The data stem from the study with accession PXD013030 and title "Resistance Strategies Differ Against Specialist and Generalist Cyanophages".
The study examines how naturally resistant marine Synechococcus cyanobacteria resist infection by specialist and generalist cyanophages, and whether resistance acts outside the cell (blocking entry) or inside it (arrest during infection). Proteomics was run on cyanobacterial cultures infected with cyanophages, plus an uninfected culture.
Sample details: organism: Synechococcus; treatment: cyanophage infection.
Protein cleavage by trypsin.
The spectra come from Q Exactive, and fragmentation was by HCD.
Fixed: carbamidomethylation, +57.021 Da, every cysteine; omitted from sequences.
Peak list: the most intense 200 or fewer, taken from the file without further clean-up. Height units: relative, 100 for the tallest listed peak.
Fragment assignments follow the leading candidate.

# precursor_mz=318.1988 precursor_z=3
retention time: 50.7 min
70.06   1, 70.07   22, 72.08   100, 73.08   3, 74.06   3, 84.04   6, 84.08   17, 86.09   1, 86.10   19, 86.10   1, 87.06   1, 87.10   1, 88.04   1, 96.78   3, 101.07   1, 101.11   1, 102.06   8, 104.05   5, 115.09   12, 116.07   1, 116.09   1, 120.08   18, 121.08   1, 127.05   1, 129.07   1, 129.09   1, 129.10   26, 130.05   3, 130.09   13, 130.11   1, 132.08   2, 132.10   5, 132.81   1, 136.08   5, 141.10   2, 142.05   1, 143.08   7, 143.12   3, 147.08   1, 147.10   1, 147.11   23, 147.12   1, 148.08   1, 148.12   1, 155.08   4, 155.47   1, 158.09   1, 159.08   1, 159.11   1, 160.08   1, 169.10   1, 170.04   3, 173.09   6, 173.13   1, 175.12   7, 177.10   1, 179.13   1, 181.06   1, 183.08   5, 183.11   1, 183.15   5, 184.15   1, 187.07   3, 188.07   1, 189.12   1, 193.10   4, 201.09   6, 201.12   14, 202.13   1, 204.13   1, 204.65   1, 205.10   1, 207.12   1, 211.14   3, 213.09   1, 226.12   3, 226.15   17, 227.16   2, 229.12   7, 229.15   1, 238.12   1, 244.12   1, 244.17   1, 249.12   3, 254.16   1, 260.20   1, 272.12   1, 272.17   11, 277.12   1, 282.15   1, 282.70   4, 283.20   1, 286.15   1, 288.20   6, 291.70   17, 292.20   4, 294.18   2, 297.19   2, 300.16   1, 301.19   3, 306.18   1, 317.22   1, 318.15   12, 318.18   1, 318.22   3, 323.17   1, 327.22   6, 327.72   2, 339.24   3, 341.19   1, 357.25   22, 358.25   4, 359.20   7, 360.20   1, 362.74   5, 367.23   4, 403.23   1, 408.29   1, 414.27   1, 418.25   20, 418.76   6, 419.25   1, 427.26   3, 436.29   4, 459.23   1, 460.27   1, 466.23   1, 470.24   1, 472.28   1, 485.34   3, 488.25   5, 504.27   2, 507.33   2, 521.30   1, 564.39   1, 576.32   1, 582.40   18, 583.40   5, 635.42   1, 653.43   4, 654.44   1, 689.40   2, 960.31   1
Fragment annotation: {"147.11": "y1 +K", "74.06": "y1++", "260.20": "y2 +I", "357.25": "y3 +P", "179.13": "y3++", "485.34": "y4 +K", "582.40": "y5 +P", "291.70": "y5++", "653.43": "y6 +A", "327.22": "y6++", "362.74": "y7++ +A", "427.26": "y8++ +E", "229.12": "b2 +VE", "300.16": "b3 +A", "129.10": "y1-H2O", "130.09": "y1-NH3", "339.24": "y3-H2O", "418.25": "y8-H2O++", "282.15": "b3-H2O", "201.12": "a2", "115.09": "internal-AA-CO", "141.10": "internal-AP-CO", "143.08": "internal-AA", "169.10": "internal-AP", "173.09": "internal-EA-CO", "183.08": "internal-EA-H2O", "183.15": "internal-PI-CO", "201.09": "internal-EA", "211.14": "internal-PI", "226.15": "internal-PK", "272.12": "internal-EAA", "297.19": "internal-APK", "436.29": "internal-PKPI", "70.07": "imm P", "72.08": "imm V", "84.04": "imm E-H2O", "84.08": "imm K-NH3", "86.10": "imm L/I", "101.11": "imm K", "102.06": "imm E", "73.08": "imm V M+1", "87.10": "imm L/I M+1", "116.09": "internal-AA-CO M+1", "130.11": "y1-H2O M+1", "148.12": "y1 M+1", "184.15": "internal-PI-CO M+1", "202.13": "a2 M+1", "227.16": "internal-PK M+1", "292.20": "y5++ M+1", "327.72": "y6++ M+1", "358.25": "y3 M+1", "418.76": "y8-H2O++ M+1", "583.40": "y5 M+1", "654.44": "y6 M+1"}
Peptide matches:
1. VEAAPKPIK, probability 0.99
Elemental formula: C44H77N11O12; Monoisotopic mass: 951.5753 Da; Error: -0.8 ppm; Matched intensity: 72%; Backbone bonds with an ion: 8 of 8; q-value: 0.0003; Observed mass: 951.575 Da; Specificity: one end was not made by the enzyme